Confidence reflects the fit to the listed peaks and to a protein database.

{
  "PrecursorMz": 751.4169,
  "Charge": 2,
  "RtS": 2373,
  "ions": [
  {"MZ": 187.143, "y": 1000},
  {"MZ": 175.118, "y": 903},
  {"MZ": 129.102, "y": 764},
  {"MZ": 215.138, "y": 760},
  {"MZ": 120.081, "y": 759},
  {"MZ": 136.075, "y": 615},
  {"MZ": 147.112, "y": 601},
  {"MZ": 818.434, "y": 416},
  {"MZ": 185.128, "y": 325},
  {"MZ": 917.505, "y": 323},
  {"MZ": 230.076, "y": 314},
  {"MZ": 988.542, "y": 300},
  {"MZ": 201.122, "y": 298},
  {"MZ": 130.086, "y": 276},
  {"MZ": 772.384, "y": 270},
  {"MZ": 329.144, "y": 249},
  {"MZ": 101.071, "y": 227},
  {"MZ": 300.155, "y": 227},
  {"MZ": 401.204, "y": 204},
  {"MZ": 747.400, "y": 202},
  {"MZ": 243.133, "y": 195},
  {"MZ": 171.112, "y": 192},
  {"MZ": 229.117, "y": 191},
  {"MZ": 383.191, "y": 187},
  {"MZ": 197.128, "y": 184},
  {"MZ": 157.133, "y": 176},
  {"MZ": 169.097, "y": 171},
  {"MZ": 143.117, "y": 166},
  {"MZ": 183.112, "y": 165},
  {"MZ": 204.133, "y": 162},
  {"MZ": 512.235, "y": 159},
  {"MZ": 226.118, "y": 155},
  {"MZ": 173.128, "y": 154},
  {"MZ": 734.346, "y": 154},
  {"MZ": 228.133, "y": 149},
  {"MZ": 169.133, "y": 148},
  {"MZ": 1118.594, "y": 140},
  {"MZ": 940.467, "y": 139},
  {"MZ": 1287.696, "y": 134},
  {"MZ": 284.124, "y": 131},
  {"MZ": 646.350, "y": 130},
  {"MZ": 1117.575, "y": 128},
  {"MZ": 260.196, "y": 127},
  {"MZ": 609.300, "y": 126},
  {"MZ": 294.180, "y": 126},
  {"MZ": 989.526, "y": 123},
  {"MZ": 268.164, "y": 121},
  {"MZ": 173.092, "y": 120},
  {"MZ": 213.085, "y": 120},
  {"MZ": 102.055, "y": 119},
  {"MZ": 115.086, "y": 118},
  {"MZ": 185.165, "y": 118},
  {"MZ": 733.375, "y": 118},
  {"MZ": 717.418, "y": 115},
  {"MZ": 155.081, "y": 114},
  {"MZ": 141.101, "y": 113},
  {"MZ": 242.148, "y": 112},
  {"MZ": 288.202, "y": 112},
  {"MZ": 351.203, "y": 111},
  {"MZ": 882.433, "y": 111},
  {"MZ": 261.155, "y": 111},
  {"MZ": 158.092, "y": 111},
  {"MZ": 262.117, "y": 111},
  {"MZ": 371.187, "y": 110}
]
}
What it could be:
- TIADLAVATNSGQIK (0.99)
Elemental formula: C64H112N18O23; Calculated monoisotopic mass: 1500.8148 Da; Error: +3.0 ppm; Observed mass: 1500.819 Da; Residues the ladder does not order: T1-I2, A3-D4, N10-Q13
Assigned peaks:
187.143: a2
129.102: y1-H2O
215.138: b2
147.112: y1
818.434: y8
917.505: y9
988.542: y10
130.086: y1-NH3
101.071: imm Q
300.155: IAD internal
401.204: b4
747.400: y7
383.191: b4-H2O
197.128: b2-H2O
1287.696: y13
646.350: y6
260.196: y2
268.164: b3-H2O
242.148: AVA internal

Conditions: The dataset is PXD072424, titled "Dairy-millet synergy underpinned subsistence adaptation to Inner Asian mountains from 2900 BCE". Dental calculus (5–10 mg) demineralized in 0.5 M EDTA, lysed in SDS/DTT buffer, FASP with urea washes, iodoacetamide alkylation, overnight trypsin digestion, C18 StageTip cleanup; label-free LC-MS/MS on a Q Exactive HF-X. Protein digestion was performed with trypsin.